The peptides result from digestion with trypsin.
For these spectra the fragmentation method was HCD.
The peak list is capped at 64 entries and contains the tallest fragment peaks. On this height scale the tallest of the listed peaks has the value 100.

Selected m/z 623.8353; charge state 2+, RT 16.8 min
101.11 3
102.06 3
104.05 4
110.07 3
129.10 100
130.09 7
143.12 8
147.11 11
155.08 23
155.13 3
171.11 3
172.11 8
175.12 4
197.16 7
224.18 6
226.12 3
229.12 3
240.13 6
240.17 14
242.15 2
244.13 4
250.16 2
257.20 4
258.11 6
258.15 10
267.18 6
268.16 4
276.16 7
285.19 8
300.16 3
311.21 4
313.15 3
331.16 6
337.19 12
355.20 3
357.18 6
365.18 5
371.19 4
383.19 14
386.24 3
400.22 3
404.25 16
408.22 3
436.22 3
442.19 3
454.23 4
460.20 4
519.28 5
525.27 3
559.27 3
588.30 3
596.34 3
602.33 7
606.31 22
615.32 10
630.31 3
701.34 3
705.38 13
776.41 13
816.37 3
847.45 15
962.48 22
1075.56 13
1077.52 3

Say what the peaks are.
147.11: y1 +K | 276.16: y2 +E | 404.25: y3 +K | 519.28: y4 +D | 606.31: y5 +S | 705.38: y6 +V | 776.41: y7 +A | 847.45: y8 +A | 962.48: y9 +D | 1075.56: y10 +I | 172.11: b1 +[Carbamyl]-K | 285.19: b2 +I | 400.22: b3 +D | 129.10: y1-H2O | 130.09: y1-NH3 | 258.15: y2-H2O | 386.24: y3-H2O | 588.30: y5-H2O | 267.18: b2-H2O | 268.16: b2-NH3 | 383.19: b3-NH3 | 454.23: b4-NH3 | 525.27: b5-NH3 | 257.20: a2 | 615.32: parent-NH3^2 | 143.12: int AV-CO | 171.11: int AV | 229.12: int ID | 242.15: int AAV | 244.13: int DK | 258.11: int DAA | 300.16: int IDA | 313.15: int SDK-H2O | 331.16: int SDK | 357.18: int DAAV | 371.19: int IDAA | 460.20: int SDKE | 101.11: Imm-K | 102.06: Imm-E

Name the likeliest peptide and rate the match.
[Carbamyl]-KIDAAVSDKEK (99%)

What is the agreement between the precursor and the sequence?
Calculated m/z 623.8355 implies an error of -0.3 ppm.